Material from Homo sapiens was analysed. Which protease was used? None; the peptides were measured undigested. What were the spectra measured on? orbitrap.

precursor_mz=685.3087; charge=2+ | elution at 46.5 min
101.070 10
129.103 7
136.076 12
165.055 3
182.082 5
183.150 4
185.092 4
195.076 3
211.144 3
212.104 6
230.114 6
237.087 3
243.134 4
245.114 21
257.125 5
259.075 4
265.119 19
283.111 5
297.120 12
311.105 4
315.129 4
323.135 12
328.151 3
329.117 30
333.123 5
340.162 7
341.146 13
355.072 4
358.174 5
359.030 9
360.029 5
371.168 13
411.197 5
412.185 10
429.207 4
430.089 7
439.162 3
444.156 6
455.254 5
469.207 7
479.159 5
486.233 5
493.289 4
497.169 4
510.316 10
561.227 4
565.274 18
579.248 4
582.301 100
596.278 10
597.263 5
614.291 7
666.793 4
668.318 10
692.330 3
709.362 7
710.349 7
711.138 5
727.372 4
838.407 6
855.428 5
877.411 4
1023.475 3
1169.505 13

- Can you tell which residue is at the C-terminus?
  Tyrosine (Y).

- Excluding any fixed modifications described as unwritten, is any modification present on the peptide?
  Yes. What should be reported: oxidation on M11.

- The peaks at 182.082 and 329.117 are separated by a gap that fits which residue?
  The match is methionine (M) with oxidation: gap 147.035, residue mass 147.035.

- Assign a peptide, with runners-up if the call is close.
  QTQAGQIEGQM[Oxidation]Y
Est. probability: 0.99
Runners-up: n/a

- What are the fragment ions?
  a1	101.070
Y immonium	136.076
y1	182.082
b2-H2O	212.104
b2	230.114
int QAG	257.125
y2-CH4SO	265.119
int EGQ-H2O	297.120
y2-H2O	311.105
int EGQ	315.129
y2	329.117
int GQM[Oxidation]	333.123
b3-H2O	340.162
b3-NH3	341.146
b3	358.174
b4-H2O	411.197
b4-NH3	412.185
b4	429.207
b5-NH3	469.207
b5	486.233
y4-NH3	497.169
b6-H2O	596.278
b6-NH3	597.263
b6	614.291
y6-CH4SO	692.330
b7-H2O	709.362
b7-NH3	710.349
b7	727.372
b8-H2O	838.407
y8-CH4SO	877.411

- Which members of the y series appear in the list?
  y1 and y2.

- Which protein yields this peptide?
  Protein TFG (TFG, Q92734), residues 233 to 244.

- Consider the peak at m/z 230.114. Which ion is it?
  What appears at m/z 230.114 is b2, namely the first 2 residues (QT), charge 1+.

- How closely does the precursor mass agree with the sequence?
  The m/z calculates to 685.3063, so the error is +3.6 ppm.